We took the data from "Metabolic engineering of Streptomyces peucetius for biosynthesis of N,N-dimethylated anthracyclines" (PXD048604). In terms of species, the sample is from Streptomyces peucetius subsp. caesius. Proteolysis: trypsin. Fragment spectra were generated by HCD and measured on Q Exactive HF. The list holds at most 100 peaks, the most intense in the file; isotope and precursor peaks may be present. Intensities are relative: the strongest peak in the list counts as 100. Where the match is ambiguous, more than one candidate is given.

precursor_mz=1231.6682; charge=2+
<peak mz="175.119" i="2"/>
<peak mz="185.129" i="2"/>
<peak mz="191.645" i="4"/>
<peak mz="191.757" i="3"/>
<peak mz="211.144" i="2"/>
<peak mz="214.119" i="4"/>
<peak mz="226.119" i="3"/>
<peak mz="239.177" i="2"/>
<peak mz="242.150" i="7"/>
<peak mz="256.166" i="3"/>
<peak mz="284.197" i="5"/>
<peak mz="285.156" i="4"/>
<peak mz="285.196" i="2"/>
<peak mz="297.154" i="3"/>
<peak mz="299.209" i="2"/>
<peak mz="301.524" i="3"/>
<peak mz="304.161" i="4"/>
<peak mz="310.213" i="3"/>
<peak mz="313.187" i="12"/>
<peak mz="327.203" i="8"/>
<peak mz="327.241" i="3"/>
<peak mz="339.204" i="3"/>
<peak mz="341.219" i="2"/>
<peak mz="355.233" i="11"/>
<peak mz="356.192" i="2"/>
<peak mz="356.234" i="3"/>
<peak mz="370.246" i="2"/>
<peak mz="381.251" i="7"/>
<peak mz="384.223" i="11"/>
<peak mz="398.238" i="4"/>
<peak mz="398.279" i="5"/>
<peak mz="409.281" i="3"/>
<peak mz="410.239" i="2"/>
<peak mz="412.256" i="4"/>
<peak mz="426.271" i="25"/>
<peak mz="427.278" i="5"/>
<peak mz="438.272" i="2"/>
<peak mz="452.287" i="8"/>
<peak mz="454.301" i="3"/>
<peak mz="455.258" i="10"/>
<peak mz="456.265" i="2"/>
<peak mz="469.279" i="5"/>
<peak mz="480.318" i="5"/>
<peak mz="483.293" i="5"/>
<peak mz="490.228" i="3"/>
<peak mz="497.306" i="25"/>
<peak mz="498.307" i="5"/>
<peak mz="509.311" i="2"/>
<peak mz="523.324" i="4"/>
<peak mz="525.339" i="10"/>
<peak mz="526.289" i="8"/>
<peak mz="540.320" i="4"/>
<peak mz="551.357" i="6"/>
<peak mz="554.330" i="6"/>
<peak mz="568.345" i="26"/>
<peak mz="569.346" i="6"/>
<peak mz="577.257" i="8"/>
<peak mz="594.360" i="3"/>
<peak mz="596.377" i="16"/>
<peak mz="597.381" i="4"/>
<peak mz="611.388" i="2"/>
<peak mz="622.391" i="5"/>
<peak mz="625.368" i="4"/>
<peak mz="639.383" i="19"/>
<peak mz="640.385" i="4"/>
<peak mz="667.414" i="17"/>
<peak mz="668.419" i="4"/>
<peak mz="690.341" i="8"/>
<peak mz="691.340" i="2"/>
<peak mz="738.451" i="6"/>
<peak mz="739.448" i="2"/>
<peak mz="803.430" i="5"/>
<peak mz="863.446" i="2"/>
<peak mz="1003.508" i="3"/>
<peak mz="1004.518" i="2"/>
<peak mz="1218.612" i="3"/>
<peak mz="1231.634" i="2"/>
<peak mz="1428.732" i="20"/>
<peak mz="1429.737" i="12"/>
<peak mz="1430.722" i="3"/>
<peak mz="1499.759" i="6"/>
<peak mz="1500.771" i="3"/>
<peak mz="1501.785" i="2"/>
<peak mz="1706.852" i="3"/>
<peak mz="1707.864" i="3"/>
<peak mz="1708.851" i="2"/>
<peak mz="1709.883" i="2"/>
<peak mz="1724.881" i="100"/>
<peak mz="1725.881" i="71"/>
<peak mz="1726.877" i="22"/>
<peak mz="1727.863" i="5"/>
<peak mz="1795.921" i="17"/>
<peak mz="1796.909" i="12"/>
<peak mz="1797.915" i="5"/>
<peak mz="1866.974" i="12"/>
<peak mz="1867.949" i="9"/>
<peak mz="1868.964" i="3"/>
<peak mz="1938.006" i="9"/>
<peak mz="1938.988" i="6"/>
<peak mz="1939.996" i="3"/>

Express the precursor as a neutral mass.
By the relation M = (m/z − 1.00728) × 2, M is 2461.322 Da.

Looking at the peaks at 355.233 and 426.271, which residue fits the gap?
The observed gap, 71.038, agrees with the residue mass of alanine (A), 71.037.

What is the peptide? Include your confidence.
ALVAAVAAAPQAPLSQAEILSGEER (99%)

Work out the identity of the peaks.
y(1): 175.12
b(2): 185.13
PL internal: 211.14
AAA internal: 214.12
PQ internal: 226.12
VAA internal: 242.15
b(3): 284.20
APQ internal: 297.15
y(2): 304.16
AAVA internal: 313.19
a(4): 327.24
VAAV internal: 341.22
b(4): 355.23
b(4) isotope: 356.23
a(5): 398.28
QAPL internal: 410.24
b(5): 426.27
b(5) isotope: 427.28
y(4): 490.23
b(6): 525.34
y(5): 577.26
b(7): 596.38
b(7) isotope: 597.38
b(8): 667.41
b(8) isotope: 668.42
y(6): 690.34
y(6) isotope: 691.34
b(9): 738.45
y(7): 803.43
y(9): 1003.51
y(9) isotope: 1004.52
y(13): 1428.73
y(13) isotope: 1429.74
y(14): 1499.76
y(14) isotope: 1500.77
y(14) 2nd isotope: 1501.79
y(16): 1724.88
y(16) isotope: 1725.88
y(16) 2nd isotope: 1726.88
y(17): 1795.92
y(18): 1866.97
y(19): 1938.01

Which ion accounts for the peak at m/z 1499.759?
m/z 1499.759 = y(14); the last 14 residues (APLSQAEILSGEER), charge 1+.